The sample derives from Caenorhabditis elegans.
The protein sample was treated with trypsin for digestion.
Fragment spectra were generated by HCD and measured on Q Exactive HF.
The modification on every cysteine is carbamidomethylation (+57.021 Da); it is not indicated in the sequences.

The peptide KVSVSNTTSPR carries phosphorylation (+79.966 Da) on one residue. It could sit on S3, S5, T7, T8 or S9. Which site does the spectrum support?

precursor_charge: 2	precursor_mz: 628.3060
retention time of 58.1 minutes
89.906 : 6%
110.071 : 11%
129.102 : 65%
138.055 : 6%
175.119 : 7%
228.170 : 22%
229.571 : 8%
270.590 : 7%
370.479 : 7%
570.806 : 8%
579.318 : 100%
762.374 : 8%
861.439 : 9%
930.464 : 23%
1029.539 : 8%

On the basis of y7 at 762.374 and y8 at 861.439, the site that fits is S3, not S5. The observation of y7 at 762.374 and y8 at 861.439 is consistent with S3 and inconsistent with T7. The observation of y7 at 762.374 and y8 at 861.439 is consistent with S3 and inconsistent with T8. S3 carries the modification: KVS[Phospho]VSNTTSPR.

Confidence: 95%
Explained peaks: 579.318 = prec-H3PO4^2, 930.464 = y9-H3PO4, 228.170 = b2, 861.439 = y8, 762.374 = y7, 1029.539 = y10-H3PO4, 175.119 = y1